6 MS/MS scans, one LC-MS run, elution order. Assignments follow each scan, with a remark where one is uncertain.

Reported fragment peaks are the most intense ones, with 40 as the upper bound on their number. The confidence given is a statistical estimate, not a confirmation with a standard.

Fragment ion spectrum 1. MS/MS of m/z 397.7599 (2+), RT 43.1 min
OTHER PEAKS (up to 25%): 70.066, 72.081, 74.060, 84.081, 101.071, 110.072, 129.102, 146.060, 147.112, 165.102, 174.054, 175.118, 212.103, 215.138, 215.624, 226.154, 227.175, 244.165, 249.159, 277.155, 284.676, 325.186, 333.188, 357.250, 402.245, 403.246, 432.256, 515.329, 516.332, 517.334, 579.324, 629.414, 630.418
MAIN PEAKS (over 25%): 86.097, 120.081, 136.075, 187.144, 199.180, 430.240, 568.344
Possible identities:
- IIPNLPK 55%
Ions assigned:
ion	m/z
imm(P)	70.07
imm(K-NH3)	84.08
imm(L/I)	86.10
y1-H2O	129.10
y1	147.11
a2	199.18
int PN	212.10
y2-H2O	226.15
b2	227.18
y2	244.17
y5 2+	284.68
int IPN	325.19
y3	357.25
y5	568.34

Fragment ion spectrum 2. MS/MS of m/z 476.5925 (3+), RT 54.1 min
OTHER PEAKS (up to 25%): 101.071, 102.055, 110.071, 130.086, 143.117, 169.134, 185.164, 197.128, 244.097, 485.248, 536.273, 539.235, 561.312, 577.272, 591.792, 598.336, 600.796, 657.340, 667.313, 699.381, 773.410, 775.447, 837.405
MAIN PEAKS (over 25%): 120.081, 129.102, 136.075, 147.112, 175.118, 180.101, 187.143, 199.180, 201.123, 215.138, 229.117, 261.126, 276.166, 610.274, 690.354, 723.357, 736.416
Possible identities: no confident match

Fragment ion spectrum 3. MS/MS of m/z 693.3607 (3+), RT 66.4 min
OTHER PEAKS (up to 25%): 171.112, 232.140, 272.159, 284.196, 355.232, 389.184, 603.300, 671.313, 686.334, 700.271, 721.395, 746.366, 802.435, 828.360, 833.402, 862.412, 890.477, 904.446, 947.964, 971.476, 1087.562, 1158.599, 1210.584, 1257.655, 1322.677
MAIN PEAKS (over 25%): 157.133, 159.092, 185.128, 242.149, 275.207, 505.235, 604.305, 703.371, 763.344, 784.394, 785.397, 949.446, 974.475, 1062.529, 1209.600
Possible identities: no confident match
A peptide near this m/z would explain some peaks: DRNGEVLWNTSVVVGTDGR/3 at m/z 692.01, with y2 232.14, y5 505.24, y6 604.31, b6 671.31, y7 703.37, b7 784.39

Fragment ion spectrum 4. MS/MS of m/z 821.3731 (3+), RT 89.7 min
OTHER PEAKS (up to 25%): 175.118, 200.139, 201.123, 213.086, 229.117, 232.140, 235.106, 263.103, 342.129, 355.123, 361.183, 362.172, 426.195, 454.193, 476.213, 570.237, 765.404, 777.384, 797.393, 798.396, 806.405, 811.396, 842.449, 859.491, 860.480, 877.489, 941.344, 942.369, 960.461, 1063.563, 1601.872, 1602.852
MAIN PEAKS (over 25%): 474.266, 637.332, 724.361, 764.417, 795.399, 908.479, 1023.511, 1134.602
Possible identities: no reliable match

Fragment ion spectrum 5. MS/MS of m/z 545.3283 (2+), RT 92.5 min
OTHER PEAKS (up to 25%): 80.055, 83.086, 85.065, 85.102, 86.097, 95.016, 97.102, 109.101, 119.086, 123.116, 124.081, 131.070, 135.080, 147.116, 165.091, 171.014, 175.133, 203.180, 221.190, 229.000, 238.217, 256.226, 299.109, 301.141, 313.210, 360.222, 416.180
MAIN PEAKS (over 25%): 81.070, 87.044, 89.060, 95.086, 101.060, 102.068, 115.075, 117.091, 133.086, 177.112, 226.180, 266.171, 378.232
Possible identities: no confident match

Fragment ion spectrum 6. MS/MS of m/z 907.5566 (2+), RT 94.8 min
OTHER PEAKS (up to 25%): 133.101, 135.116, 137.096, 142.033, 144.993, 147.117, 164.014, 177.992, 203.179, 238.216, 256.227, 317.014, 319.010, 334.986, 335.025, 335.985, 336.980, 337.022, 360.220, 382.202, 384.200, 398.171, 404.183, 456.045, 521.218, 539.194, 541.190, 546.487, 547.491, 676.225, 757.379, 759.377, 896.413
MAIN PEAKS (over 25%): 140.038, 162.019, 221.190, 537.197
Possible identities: no reliable match

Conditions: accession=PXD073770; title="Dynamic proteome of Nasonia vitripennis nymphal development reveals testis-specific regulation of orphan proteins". Species of origin: Nasonia vitripennis. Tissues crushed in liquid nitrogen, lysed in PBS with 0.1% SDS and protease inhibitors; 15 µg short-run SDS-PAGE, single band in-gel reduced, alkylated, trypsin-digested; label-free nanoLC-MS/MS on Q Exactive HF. Enzyme: trypsin. Instrument | Q Exactive HF.